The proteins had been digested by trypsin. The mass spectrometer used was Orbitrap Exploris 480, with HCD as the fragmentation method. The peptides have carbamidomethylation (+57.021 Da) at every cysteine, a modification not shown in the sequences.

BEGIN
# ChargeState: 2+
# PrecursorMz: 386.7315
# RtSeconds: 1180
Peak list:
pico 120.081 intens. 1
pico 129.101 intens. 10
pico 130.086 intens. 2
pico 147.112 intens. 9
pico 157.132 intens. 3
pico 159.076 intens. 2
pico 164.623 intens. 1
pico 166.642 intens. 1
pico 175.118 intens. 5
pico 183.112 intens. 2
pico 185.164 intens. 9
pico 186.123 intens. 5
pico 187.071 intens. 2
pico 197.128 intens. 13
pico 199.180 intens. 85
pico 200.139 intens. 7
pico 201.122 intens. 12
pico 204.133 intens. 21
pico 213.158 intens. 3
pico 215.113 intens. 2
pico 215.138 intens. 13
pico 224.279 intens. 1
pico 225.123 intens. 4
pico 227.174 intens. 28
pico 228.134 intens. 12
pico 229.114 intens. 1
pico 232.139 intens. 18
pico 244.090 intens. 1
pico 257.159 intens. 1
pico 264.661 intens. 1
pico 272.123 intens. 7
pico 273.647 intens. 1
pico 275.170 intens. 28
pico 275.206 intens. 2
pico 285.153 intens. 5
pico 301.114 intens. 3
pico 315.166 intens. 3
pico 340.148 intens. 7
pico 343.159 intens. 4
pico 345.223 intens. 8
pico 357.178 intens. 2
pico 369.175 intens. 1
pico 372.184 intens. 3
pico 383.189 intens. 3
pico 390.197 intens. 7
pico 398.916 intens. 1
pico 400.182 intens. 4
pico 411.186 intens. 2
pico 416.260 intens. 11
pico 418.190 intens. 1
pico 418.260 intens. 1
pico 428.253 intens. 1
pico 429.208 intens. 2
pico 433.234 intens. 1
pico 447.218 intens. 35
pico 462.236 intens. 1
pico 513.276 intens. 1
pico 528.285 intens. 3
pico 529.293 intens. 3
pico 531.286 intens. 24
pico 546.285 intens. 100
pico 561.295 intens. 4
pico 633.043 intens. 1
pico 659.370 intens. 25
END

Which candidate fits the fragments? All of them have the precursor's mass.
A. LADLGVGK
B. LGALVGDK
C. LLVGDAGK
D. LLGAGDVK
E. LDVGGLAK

Answer: C
Matches (b and y ions) = 3 for A, 2 for B, 9 for C, 5 for D and 2 for E.

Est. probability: 0.99
Peak annotations:
| m/z | ion |
|---|---|
| 129.101 | y1-H2O |
| 130.086 | y1-NH3 |
| 147.112 | y1 |
| 159.076 | DA-CO internal |
| 185.164 | LV-CO internal |
| 186.123 | y2-H2O |
| 187.071 | DA internal |
| 199.180 | a2 |
| 204.133 | y2 |
| 213.158 | LV internal |
| 227.174 | b2 |
| 244.090 | GDA internal |
| 257.159 | y3-H2O |
| 272.123 | VGD internal |
| 273.647 | y6++ |
| 275.170 | y3 |
| 301.114 | GDAG internal |
| 343.159 | VGDA internal |
| 372.184 | y4-H2O |
| 390.197 | y4 |
| 429.208 | y5-H2O |
| 447.218 | y5 |
| 546.285 | y6 |
| 659.370 | y7 |